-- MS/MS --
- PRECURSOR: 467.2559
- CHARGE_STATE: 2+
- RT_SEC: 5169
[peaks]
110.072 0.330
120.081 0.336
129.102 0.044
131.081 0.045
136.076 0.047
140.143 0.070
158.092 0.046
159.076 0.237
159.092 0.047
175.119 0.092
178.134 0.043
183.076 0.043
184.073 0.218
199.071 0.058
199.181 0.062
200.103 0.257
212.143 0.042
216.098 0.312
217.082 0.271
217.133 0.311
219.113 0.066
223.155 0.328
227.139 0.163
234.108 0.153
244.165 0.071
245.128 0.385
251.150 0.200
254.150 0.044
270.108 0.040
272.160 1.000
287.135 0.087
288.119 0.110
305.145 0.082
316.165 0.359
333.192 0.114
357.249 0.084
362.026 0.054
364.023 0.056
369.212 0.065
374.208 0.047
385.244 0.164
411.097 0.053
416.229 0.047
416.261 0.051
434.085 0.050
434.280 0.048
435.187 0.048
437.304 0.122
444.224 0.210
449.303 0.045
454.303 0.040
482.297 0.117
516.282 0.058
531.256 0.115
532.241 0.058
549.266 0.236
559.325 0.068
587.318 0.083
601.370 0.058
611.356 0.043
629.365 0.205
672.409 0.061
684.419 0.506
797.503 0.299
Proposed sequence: TGLLPFAQS, 0.99
Molecular formula: C43H68N10O13; Monoisotopic mass: 932.4967 Da; Error: +0.6 ppm; Share of listed intensity explained: 60%; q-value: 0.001; Protein match: Aicarft impchase bienzyme (ADE10, A0A0F7SIV7); Position in protein: 18-26; Measured neutral mass: 932.497 Da; Specificity: one end was not made by the enzyme
Annotation:
- b3, 272.160
- internal-PF, 245.128
- internal-PFA, 316.165
- immonium F, 120.081
- y2-18, 216.098
- internal-PF-28, 217.133
- y2-17, 217.082
- internal-AQ, 200.103
- b2, 159.076
- y5, 549.266
- internal-PFAQ, 444.224
- b6, 629.365
- b4, 385.244
- y2, 234.108
- b5, 482.297
- y5-18, 531.256
- y3-17, 288.119
- y3-18, 287.135
- a4, 357.249
- y3, 305.145
- a3, 244.165
- internal-FA, 219.113
- a6, 601.370
- y5-17, 532.241
- y4-17, 435.187
- a2, 131.081
- b3-18, 254.150
- b6-18, 611.356
- a5, 454.303

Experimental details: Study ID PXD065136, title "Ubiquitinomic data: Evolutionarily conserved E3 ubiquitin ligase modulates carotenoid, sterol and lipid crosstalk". The sample was sourced from Phaffia rhodozyma. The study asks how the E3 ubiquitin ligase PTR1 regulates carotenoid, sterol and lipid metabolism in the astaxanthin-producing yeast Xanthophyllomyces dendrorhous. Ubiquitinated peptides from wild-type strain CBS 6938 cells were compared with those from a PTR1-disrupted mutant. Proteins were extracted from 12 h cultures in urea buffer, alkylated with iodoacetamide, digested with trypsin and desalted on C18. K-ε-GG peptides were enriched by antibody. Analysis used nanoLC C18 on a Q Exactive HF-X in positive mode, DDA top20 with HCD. Experimental condition: strain: CBS 6938; genotype: wild type; material: cells; time: 12 h culture; extract: K-ε-GG ubiquitin remnant peptide enrichment. Proteins were digested with trypsin. Acquired on Q Exactive HF-X with HCD.